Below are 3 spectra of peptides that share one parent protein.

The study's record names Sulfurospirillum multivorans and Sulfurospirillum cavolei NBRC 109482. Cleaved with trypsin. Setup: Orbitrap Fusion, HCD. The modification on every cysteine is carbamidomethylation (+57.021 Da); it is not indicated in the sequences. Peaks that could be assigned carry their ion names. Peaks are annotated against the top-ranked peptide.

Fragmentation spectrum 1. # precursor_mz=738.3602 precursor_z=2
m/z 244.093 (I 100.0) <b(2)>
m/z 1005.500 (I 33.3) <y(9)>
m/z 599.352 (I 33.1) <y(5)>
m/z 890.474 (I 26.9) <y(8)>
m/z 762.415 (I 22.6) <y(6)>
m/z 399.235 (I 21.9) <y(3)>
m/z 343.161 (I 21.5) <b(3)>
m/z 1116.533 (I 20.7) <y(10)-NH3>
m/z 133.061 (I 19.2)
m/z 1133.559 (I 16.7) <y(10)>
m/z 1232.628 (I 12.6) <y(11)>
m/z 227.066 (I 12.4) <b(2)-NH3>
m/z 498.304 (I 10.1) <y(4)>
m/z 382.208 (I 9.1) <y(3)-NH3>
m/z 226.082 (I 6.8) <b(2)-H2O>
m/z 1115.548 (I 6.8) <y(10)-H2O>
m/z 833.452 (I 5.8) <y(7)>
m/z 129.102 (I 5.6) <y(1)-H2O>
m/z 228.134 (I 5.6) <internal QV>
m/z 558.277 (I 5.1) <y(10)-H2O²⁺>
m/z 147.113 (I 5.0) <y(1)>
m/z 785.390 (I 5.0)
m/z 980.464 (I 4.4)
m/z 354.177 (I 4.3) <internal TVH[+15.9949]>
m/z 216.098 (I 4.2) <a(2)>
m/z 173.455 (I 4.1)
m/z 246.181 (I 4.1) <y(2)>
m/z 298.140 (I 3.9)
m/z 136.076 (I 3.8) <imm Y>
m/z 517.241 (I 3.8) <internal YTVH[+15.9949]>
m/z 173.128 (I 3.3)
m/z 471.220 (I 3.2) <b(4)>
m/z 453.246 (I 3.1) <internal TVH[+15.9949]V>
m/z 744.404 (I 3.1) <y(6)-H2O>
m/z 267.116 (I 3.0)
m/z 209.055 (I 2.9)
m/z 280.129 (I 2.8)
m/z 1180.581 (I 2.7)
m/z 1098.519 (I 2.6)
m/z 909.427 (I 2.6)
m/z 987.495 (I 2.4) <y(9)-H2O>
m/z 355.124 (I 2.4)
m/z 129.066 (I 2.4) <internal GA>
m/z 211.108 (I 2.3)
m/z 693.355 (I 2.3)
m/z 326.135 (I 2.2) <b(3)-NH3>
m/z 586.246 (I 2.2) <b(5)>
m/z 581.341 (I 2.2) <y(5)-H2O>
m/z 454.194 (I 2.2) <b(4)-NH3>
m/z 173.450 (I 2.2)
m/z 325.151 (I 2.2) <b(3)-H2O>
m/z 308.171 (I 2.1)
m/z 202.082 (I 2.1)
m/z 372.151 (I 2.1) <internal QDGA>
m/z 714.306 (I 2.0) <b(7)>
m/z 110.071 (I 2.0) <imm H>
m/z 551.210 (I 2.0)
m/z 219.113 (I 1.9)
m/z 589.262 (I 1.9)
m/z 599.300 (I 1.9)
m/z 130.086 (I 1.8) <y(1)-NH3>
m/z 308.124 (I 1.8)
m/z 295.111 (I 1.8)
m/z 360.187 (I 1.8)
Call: DQVQDGAYTVH[+15.9949]VK
Confidence: good, 90%

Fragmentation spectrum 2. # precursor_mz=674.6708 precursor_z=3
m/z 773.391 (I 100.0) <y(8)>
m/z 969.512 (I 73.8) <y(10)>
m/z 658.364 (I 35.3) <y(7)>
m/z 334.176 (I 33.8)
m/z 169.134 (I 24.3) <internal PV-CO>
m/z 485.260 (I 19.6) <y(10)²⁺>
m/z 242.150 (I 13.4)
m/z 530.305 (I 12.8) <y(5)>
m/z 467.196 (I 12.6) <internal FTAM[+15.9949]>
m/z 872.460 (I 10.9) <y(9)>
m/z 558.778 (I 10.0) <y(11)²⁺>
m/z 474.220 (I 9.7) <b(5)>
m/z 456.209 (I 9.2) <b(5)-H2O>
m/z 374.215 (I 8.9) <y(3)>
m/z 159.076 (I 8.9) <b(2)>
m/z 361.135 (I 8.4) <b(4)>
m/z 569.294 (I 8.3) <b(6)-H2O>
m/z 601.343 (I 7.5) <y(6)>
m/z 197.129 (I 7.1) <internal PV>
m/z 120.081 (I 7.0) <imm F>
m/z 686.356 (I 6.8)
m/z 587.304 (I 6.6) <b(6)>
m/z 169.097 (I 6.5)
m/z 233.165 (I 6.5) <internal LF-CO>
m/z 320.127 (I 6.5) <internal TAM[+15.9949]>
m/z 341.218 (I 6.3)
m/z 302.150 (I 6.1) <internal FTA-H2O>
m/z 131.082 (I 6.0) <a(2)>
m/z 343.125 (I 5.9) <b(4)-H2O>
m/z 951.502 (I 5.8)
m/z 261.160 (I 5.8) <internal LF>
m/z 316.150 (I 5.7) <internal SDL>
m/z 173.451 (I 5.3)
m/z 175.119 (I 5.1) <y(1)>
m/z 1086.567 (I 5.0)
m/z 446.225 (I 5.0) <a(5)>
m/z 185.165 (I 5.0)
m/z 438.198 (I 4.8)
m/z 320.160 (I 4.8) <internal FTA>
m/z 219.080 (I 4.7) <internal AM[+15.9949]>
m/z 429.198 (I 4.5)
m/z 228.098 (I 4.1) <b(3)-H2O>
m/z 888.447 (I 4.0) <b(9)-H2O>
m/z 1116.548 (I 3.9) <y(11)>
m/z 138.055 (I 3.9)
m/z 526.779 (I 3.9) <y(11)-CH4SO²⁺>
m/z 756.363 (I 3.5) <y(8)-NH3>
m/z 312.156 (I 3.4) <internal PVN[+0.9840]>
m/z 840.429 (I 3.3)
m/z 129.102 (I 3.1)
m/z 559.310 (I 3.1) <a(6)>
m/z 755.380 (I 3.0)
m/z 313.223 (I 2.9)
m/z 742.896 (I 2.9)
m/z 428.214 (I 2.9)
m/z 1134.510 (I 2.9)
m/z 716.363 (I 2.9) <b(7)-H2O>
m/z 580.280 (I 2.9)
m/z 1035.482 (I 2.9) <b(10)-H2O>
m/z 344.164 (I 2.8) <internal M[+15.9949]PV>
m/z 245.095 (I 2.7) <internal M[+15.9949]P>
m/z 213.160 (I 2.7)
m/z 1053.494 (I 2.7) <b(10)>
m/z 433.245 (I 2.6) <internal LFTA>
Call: GTSDLLFTAM[+15.9949]PVN[+0.9840]GAGVAQR
Confidence: firm, 99%

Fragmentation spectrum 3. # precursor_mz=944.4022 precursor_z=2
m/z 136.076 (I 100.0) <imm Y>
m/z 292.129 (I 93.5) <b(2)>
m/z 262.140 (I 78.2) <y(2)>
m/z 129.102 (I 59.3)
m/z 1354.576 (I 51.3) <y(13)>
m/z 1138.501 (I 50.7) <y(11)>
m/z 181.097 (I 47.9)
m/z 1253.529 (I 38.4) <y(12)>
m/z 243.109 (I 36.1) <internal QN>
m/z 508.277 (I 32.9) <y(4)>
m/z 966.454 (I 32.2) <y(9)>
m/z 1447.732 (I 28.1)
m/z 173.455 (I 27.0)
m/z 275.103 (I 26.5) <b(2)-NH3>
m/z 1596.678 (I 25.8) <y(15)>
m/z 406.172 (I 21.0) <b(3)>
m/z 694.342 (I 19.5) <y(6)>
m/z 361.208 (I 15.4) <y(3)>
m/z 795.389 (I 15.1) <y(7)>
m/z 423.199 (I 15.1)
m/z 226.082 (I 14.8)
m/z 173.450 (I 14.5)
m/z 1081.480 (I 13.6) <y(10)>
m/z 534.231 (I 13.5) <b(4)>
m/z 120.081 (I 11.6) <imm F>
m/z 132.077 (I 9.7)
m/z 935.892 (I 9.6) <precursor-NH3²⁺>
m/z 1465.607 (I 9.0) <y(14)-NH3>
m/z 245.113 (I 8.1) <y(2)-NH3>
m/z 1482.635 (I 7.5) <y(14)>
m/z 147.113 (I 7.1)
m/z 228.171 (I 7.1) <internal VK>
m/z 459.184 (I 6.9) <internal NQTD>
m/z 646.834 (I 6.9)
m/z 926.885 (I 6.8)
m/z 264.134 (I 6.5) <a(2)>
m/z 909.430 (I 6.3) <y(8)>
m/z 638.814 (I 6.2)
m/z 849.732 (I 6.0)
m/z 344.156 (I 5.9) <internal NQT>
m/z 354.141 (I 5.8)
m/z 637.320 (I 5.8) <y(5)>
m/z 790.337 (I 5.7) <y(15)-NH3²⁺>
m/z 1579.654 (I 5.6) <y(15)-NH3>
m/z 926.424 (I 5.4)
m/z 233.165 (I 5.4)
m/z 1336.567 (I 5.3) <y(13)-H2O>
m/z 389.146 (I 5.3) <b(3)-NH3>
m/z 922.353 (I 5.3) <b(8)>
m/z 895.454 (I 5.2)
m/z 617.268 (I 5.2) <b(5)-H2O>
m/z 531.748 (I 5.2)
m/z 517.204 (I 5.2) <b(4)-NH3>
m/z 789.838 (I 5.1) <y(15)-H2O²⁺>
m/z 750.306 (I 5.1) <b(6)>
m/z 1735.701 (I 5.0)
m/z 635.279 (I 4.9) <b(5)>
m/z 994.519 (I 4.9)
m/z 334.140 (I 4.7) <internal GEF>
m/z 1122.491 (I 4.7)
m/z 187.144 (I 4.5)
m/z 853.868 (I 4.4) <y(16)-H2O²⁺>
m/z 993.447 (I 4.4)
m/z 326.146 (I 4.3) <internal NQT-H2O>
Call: YQNQTDGDGNTGEFVKD
Confidence: firm, 99%

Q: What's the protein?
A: Porin (SMUL_3013, A0AA86DZD5, Sulfurospirillum multivorans).

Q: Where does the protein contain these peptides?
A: YQNQTDGDGNTGEFVKD (174-190), DQVQDGAYTVHVK (190-202), GTSDLLFTAMPVNGAGVAQR (300-319).

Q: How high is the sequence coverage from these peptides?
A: Coverage by residue: 49 of 416 (12%).